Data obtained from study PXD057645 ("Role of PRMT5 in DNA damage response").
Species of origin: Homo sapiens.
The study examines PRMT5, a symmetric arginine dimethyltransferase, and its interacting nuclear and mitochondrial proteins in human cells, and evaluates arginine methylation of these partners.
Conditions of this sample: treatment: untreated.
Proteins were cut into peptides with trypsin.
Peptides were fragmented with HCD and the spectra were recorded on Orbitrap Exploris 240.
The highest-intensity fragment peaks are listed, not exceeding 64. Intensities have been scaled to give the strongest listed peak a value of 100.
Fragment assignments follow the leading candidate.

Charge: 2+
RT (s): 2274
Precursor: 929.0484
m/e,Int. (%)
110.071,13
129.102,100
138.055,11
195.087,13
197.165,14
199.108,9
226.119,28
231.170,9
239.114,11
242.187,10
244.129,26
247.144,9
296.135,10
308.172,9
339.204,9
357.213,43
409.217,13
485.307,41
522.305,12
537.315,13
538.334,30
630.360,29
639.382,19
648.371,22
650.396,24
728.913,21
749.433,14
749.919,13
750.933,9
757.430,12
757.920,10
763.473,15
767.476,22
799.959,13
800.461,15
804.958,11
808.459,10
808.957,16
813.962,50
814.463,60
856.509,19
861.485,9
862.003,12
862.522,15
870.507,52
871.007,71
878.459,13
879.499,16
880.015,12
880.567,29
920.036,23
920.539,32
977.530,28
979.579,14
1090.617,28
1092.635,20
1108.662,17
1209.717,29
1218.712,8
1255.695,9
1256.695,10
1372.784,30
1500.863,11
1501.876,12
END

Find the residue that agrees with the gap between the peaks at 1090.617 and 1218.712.
The gap equals 128.095 and corresponds to lysine (K), which has a residue mass of 128.095.

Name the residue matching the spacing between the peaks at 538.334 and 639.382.
Taking the difference yields 101.048, in agreement with threonine (T), residue mass 101.048.

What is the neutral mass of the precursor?
Evaluating 2 × (m/z − 1.00728) gives 1856.082 Da.

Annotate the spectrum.
871.007 (b15++ M+1); 814.463 (b14++ M+1); 870.507 (b15++); 813.962 (b14++); 357.213 (b3); 485.307 (b4); 920.539 (precursor-NH3++); 1372.784 (y12); 538.334 (y5); 630.360 (b5-H2O); 1209.717 (y11); 880.567 (y8); 1090.617 (b9); 977.530 (b8); 244.129 (internal DK); 920.036 (precursor-H2O++); 648.371 (b5); 767.476 (y7); 728.913 (b12++); 639.382 (y6); 1108.662 (y10); 808.957 (y14++ M+1); 409.217 (internal THGL); 110.071 (H immonium); 878.459 (b7); 195.087 (internal HG); 862.003 (b15-NH3++); 757.430 (b13++); 1501.876 (y13 M+1); 1500.863 (y13); 239.114 (internal TH); 804.958 (b14-H2O++); 296.135 (internal THG); 808.459 (y14++); 242.187 (b2); 231.170 (y2); 308.172 (internal HGL); 750.933 (y13++); 339.204 (b3-H2O); 1218.712 (b10)

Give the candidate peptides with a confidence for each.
{"KIDKYTEVLKTHGLLV": "99%"}

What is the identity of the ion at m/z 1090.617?
The peak at m/z 1090.617 belongs to b9, i.e. the first 9 residues (KIDKYTEVL), charge 1+.

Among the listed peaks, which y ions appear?
y2, y5, y6, y7, y8, y10, y11, y12, y13 and y14.

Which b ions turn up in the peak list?
b2, b3, b4, b5, b7, b8, b9, b10, b12, b13, b14 and b15.

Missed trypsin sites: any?
No cut occurred after K1, K4 and K10, so the count is 3.